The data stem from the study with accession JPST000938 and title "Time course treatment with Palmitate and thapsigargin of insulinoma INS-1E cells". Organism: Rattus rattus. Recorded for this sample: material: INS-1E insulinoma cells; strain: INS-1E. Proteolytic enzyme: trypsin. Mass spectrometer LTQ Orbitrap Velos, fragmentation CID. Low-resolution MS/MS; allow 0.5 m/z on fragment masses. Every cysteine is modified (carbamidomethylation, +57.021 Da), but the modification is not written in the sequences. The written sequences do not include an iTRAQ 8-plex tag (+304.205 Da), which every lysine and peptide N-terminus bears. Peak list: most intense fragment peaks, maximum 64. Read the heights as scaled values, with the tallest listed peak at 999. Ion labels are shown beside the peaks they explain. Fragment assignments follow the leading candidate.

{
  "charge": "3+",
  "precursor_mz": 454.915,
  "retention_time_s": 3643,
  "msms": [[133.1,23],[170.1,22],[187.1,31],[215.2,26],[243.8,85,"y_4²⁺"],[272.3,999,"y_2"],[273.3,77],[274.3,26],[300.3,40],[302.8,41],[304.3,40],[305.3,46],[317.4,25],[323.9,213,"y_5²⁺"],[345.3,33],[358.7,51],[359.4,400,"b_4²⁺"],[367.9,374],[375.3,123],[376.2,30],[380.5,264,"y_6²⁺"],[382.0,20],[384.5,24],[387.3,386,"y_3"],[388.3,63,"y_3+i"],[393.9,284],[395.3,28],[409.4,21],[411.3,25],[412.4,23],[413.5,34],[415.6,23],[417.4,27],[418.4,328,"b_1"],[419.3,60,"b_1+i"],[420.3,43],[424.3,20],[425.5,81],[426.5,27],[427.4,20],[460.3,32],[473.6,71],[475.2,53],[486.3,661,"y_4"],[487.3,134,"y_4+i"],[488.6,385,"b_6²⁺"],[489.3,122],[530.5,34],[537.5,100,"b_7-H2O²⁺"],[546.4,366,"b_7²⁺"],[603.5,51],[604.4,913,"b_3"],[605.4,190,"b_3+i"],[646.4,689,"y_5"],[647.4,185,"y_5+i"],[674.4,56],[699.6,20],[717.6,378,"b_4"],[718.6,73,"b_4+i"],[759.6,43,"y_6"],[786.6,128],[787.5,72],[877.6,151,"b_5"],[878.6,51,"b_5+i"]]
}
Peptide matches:
1. LGELCVDPR (99%)
Mods: only the fixed ones; Elemental formula: C51[13C]7H99N16[15N]O18S; Explained intensity: 75%; Bonds covered: 6 of 8; Observed mass: 1361.723 Da; Stretches of unproven order: G2-E3, P8-R9